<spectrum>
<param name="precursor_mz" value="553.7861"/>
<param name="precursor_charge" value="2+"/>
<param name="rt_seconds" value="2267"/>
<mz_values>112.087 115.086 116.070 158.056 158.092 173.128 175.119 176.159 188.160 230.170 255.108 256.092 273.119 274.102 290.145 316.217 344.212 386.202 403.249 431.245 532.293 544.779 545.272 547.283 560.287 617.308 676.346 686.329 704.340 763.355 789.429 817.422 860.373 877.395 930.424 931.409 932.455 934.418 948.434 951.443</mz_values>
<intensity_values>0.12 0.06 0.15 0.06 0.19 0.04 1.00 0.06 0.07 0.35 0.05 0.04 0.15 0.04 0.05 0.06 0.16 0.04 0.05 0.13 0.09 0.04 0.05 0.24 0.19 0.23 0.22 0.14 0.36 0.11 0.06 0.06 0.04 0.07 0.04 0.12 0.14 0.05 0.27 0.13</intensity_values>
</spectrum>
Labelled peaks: 175.119: y1 +R; 290.145: y2 +D; 547.283: y5 +GSL; 763.355: y7 +SE; 344.212: b1 +[TMT6plex]-N; 431.245: b2 +S; 560.287: b3 +E; 617.308: b4 +G; 704.340: b5 +S; 817.422: b6 +L; 932.455: b7 +D; 158.092: y1-NH3; 273.119: y2-NH3; 386.202: y3-NH3; 686.329: b5-H2O; 316.217: a1; 403.249: a2; 532.293: a3; 676.346: a5; 789.429: a6; 544.779: p-H2O 2+; 545.272: p-NH3 2+; 256.092: int. SEG-H2O; 274.102: int. SEG; 112.087: imm. R-NH3; 230.170: whole tag
ID: [TMT6plex]-NSEGSLDR
How sure: 99%
Molecular formula: C41[13C]4H76N13[15N]O18
Mass error: +0.9 ppm
Backbone bonds with an ion: 7 of 7
Residues whose order the peaks leave open: none

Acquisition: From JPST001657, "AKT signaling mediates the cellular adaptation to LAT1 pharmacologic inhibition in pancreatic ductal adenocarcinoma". This sample is of Homo sapiens origin. Proteolysis was carried out with trypsin. MS instrument: Q Exactive.